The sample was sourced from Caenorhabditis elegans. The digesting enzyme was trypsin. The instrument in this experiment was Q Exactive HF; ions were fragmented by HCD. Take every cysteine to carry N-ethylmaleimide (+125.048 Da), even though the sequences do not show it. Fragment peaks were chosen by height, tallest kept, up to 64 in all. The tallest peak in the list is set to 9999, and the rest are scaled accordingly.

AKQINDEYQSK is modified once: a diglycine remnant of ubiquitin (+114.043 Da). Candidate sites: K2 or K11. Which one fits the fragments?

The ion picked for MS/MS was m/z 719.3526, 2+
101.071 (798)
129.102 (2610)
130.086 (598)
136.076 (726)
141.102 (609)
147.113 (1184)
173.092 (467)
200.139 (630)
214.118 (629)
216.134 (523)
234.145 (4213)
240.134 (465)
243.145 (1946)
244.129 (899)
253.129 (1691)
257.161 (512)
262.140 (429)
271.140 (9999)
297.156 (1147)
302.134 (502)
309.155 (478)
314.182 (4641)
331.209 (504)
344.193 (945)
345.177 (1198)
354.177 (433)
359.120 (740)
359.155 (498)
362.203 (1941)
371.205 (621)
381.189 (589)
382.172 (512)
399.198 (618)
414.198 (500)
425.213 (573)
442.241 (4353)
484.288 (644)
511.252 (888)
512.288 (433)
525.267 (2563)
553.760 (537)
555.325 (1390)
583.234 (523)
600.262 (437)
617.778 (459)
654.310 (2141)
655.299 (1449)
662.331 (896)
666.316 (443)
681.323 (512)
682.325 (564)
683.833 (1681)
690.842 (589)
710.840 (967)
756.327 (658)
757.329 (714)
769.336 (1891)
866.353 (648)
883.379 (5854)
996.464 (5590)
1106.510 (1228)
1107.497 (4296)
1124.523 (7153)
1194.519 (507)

With the modification on K2 there is a fit to b(2)+ at 314.182, y(8)+ at 996.464 and y(9)+ at 1124.523; with it on K11 there is not. AK(+114.04)QINDEYQSK, modified at K2.

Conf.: 0.99
Ion assignments:
- 101.07: Imm-Q
- 129.10: y(1)-H2O+
- 130.09: y(1)-NH3+
- 136.08: Imm-Y
- 147.11: y(1)+
- 216.13: y(2)-H2O+
- 234.15: y(2)+
- 297.16: b(2)-NH3+
- 314.18: b(2)+
- 344.19: y(3)-H2O+
- 345.18: y(3)-NH3+
- 359.12: NDE internal
- 362.20: y(3)+
- 371.21: K(+114.04)Q internal
- 425.21: b(3)-NH3+
- 442.24: b(3)+
- 484.29: K(+114.04)QI internal
- 525.27: y(4)+
- 553.76: y(9)-H2O++
- 555.33: b(4)+
- 654.31: y(5)+
- 683.83: y(10)++
- 710.84: parent-NH3++
- 769.34: y(6)+
- 866.35: y(7)-NH3+
- 883.38: y(7)+
- 996.46: y(8)+
- 1106.51: y(9)-H2O+
- 1107.50: y(9)-NH3+
- 1124.52: y(9)+